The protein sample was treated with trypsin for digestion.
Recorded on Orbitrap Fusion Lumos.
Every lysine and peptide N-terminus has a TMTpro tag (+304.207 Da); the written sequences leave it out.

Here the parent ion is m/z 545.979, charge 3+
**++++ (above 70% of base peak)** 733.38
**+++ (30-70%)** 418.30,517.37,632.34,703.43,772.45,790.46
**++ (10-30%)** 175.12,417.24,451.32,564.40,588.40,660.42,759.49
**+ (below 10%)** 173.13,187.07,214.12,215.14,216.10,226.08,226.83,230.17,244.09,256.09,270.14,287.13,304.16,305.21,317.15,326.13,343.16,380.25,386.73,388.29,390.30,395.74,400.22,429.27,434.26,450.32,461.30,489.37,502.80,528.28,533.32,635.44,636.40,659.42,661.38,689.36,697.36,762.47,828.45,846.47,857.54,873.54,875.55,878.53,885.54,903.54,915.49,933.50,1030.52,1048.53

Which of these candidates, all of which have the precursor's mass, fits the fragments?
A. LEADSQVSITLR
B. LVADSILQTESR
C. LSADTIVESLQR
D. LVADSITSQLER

(D)

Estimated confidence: 0.99
Interpreted peaks: [(175.12, "y1 +R"), (304.16, "y2 +E"), (417.24, "y3 +L"), (632.34, "y5 +SQ"), (733.38, "y6 +T"), (846.47, "y7 +I"), (933.50, "y8 +S"), (1048.53, "y9 +D"), (418.30, "b1 +L"), (517.37, "b2 +V"), (588.40, "b3 +A"), (703.43, "b4 +D"), (790.46, "b5 +S"), (903.54, "b6 +I"), (287.13, "y2-17"), (400.22, "y3-17"), (528.28, "y4-17"), (828.45, "y7-18"), (915.49, "y8-18"), (1030.52, "y9-18"), (772.45, "b5-18"), (885.54, "b6-18"), (390.30, "a1"), (489.37, "a2"), (762.47, "a5"), (875.55, "a6"), (187.07, "AD internal"), (215.14, "IT internal"), (216.10, "SQ internal"), (317.15, "TSQ internal"), (305.21, "cleaved tag")]
Further peaks fit a co-eluting peptide: ELIVNEALK (3+, m/z 546.34): y1 451.32, y2 564.40, y3 635.44, b3 660.42, b4 759.49, b5 873.54, y5 878.53